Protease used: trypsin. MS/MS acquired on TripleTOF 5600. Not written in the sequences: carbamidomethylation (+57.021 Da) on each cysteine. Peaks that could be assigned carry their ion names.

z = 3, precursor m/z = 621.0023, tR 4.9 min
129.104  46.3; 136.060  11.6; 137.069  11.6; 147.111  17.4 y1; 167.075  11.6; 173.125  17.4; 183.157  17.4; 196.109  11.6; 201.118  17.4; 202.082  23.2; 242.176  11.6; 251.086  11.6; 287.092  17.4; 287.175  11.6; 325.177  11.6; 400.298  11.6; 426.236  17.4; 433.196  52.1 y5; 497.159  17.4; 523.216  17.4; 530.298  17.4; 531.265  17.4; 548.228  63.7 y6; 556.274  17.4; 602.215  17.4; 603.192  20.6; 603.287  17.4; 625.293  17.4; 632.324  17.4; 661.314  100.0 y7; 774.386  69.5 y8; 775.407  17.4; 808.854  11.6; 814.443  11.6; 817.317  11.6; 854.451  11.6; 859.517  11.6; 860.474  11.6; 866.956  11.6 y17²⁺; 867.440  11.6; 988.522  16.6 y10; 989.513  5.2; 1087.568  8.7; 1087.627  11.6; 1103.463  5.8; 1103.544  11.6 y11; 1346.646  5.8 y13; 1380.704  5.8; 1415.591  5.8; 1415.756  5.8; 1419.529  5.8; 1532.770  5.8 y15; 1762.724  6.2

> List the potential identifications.
KVTVSKDDTIILDGGGDK, firm

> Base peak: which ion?
The ion observed at m/z 661.314 is y7. It represents the last 7 residues (LDGGGDK), charge 1+.

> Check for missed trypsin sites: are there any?
After K1 and K6; 2 in total.

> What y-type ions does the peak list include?
y1, y5, y6, y7, y8, y10, y11, y13, y15 and y17.